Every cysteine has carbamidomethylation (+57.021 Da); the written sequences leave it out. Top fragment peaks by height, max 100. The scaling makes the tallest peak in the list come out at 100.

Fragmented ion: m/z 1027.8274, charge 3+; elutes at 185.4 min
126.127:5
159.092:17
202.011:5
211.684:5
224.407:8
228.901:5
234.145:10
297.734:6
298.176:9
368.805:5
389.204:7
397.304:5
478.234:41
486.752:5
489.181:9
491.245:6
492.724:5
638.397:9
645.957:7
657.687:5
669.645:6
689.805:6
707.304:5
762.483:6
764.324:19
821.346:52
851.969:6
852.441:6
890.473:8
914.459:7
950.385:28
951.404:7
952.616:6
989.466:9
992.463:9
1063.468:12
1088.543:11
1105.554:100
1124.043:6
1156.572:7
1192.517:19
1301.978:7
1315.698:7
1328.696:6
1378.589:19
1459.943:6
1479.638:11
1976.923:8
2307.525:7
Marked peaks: 234.145 [y2], 478.234 [y4], 707.304 [y6], 764.324 [y7], 821.346 [y8], 950.385 [y9], 1063.468 [y10], 1192.517 [y11], 1378.589 [y12], 689.805 [y12(2+)], 1479.638 [y13], 1976.923 [y18], 992.463 [b9], 1105.554 [b10], 1315.698 [b12], 852.441 [b16(2+)], 1088.543 [b10-NH3], 298.176 [int. PIS], 389.204 [int. SSLT], 159.092 [immonium W]
Peptide call: KIGEDFSNTIPISSLTWELEGGNDPM(ox)SK, probability 0.90
Modifications: oxidation on M26
Chemical formula: C134H209N33O48S
Source protein: Nucleolar protein 8 (NOL8, Q76FK4)
Taxon: Homo sapiens
Order not shown by the fragments: K1-T9, P11-I12, S13-L15, N23-D24, P25-M26, S27-K28

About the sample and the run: Organism(s): Homo sapiens. Sample details: material: cells; strain: 143B.TK- and its rho0 derivative (mixed); method: SILAC labelling, Q Exactive; silac mix: rho0 cells versus parental 143B.TK- cells. The digestion used trypsin. Fragmentation mode: HCD.